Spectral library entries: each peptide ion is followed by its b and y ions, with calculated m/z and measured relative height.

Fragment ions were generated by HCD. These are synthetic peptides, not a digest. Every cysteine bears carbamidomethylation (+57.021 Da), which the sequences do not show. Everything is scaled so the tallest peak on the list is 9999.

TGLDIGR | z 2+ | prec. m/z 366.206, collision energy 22
    159.076=3532 <b2>
    175.119=199 <y1>
    232.140=1388 <y2>
    272.160=953 <b3>
    287.171=1302 <y5(2+)>
    315.682=232 <y6(2+)>
    345.224=3747 <y3>
    387.187=950 <b4>
    460.251=9999 <y4>
    500.271=88 <b5>
    557.293=23 <b6>
    573.336=5683 <y5>
    630.357=5512 <y6>

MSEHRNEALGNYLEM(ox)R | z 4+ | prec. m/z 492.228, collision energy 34
    175.119=2607 <y1>
    219.080=461 <b2>
    282.644=323 <y4(2+)>
    322.154=2193 <y2>
    364.176=367 <y5(2+)>
    442.688=3259 <b7(2+)>
    451.197=9999 <y3>
    478.206=7597 <b8(2+)>
    485.181=264 <b4>
    534.748=3369 <b9(2+)>
    563.259=4931 <b10(2+)>
    564.281=3491 <y4>
    606.290=1628 <y10(2+)>
    620.280=8891 <b11(2+)>
    701.812=1568 <b12(2+)>
    727.344=3718 <y5>
    884.368=520 <b7>
    955.405=1394 <b8>
    1068.489=472 <b9>
    1125.511=856 <b10>
    1239.553=1064 <b11>

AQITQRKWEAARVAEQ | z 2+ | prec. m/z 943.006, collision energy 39
    200.103=9999 <b2>
    313.187=1209 <b3>
    414.235=1028 <b4>
    720.397=1028 <b12(2+)>
    744.400=2680 <y7>
    826.489=1022 <b7>
    1059.522=2751 <y9>
    1141.611=923 <b9>
    1187.617=2500 <y10>

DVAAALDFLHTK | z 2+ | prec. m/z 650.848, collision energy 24
    147.113=586 <y1>
    215.103=6865 <b2>
    248.160=1825 <y2>
    286.140=7607 <b3>
    357.177=5205 <b4>
    385.219=2005 <y3>
    428.214=4223 <b5>
    437.245=251 <y7(2+)>
    472.764=967 <y8(2+)>
    498.303=962 <y4>
    508.282=2551 <y9(2+)>
    541.298=1208 <b6>
    543.801=9999 <y10(2+)>
    593.335=654 <y11(2+)>
    645.372=2245 <y5>
    656.325=613 <b7>
    760.399=5126 <y6>
    803.393=502 <b8>
    873.483=6938 <y7>
    916.477=459 <b9>
    944.520=8373 <y8>
    1015.557=5302 <y9>
    1053.536=926 <b10>
    1086.594=5541 <y10>
    1154.584=383 <b11>

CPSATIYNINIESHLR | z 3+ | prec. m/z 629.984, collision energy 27
    258.091=547 <b2>
    288.203=497 <y2>
    345.123=474 <b3>
    377.714=518 <y6(2+)>
    434.735=508 <y7(2+)>
    491.277=612 <y8(2+)>
    512.294=2224 <y4>
    629.831=9999 <y10(2+)>
    641.337=5380 <y5>
    686.373=498 <y11(2+)>
    736.896=2459 <y12(2+)>
    754.421=2903 <y6>
    772.415=781 <y13(2+)>
    793.355=1629 <b7>
    815.931=1869 <y14(2+)>
    864.457=718 <y15(2+)>
    868.464=5410 <y7>
    907.398=3298 <b8>
    981.548=1372 <y8>
    1095.591=606 <y9>
    1258.654=456 <y10>

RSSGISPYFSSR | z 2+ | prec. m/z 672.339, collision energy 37
    175.119=9999 <y1>
    244.140=433 <b2>
    262.151=853 <y2>
    294.659=407 <b6(2+)>
    331.172=336 <b3>
    343.185=395 <b7(2+)>
    349.183=686 <y3>
    378.687=395 <y6(2+)>
    388.194=528 <b4>
    496.251=656 <y4>
    501.278=507 <b5>
    588.310=2414 <b6>
    659.315=378 <y5>
    756.367=1882 <y6>
    843.400=2010 <y7>
    848.426=3208 <b8>
    956.484=326 <y8>
    995.495=1042 <b9>
    1013.505=682 <y9>
    1082.526=866 <b10>
    1100.537=1687 <y10>
    1169.559=677 <b11>
    1187.569=3269 <y11>

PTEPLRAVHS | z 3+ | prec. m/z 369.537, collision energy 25
    106.050=830 <y1>
    199.108=850 <b2>
    243.109=1134 <y2>
    285.161=38 <y5(2+)>
    328.150=358 <b3>
    341.703=39 <y6(2+)>
    342.177=100 <y3>
    347.698=176 <b6(2+)>
    383.216=1016 <b7(2+)>
    390.230=6430 <y7(2+)>
    413.214=191 <y4>
    425.203=162 <b4>
    432.751=2614 <b8(2+)>
    454.751=2339 <y8(2+)>
    501.280=688 <b9(2+)>
    505.275=9999 <y9(2+)>
    569.315=169 <y5>
    682.399=175 <y6>
    765.425=361 <b7>
    779.452=3278 <y7>
    864.494=590 <b8>

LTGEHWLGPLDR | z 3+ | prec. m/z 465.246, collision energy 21
    175.119=261 <y1>
    215.139=1568 <b2>
    250.645=493 <y4(2+)>
    279.156=424 <y5(2+)>
    290.146=88 <y2>
    362.674=164 <b6(2+)>
    403.230=175 <y3>
    419.216=209 <b7(2+)>
    428.737=132 <y7(2+)>
    447.727=147 <b8(2+)>
    496.253=29 <b9(2+)>
    497.267=794 <y8(2+)>
    500.283=811 <y4>
    538.262=217 <b5>
    557.304=2546 <y5>
    561.788=122 <y9(2+)>
    590.299=9555 <y10(2+)>
    640.823=9999 <y11(2+)>
    670.388=892 <y6>
    724.341=440 <b6>
    837.425=152 <b7>
    856.468=471 <y7>
    894.447=261 <b8>

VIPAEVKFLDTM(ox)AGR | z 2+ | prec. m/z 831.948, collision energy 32
    175.119=773 <y1>
    213.160=1083 <b2>
    232.140=271 <y2>
    303.178=230 <y3>
    310.213=233 <b3>
    381.250=92 <b4>
    450.213=188 <y4>
    510.292=386 <b5>
    527.771=416 <y9(2+)>
    551.261=1819 <y5>
    577.305=332 <y10(2+)>
    609.361=276 <b6>
    641.827=465 <y11(2+)>
    666.288=1174 <y6>
    677.345=379 <y12(2+)>
    716.381=319 <b13(2+)>
    725.872=9999 <y13(2+)>
    779.372=1557 <y7>
    782.414=495 <y14(2+)>
    884.524=132 <b8>
    926.440=3444 <y8>
    997.608=54 <b9>
    1054.535=2052 <y9>
    1112.635=105 <b10>
    1153.603=854 <y10>
    1282.646=338 <y11>
    1353.683=226 <y12>
    1450.736=1097 <y13>

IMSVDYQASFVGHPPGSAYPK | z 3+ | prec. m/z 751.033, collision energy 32
    147.113=1279 <y1>
    244.166=6205 <y2>
    245.132=3418 <b2>
    332.164=1656 <b3>
    407.229=753 <y3>
    408.716=426 <y8(2+)>
    478.266=219 <y4>
    505.756=141 <y10(2+)>
    546.259=480 <b5>
    555.291=249 <y11(2+)>
    622.320=206 <y6>
    628.825=135 <y12(2+)>
    672.341=1117 <y13(2+)>
    707.859=1420 <y14(2+)>
    719.372=1105 <y7>
    771.889=810 <y15(2+)>
    816.425=9999 <y8>
    853.420=1637 <y16(2+)>
    910.934=2184 <y17(2+)>
    953.484=827 <y9>
    960.468=608 <y18(2+)>
    1003.984=2651 <y19(2+)>
    1010.505=2387 <y10>
    1069.504=640 <y20(2+)>
    1109.574=1063 <y11>
    1256.642=756 <y12>
    1343.674=1099 <y13>
    1414.711=1193 <y14>
    1542.770=203 <y15>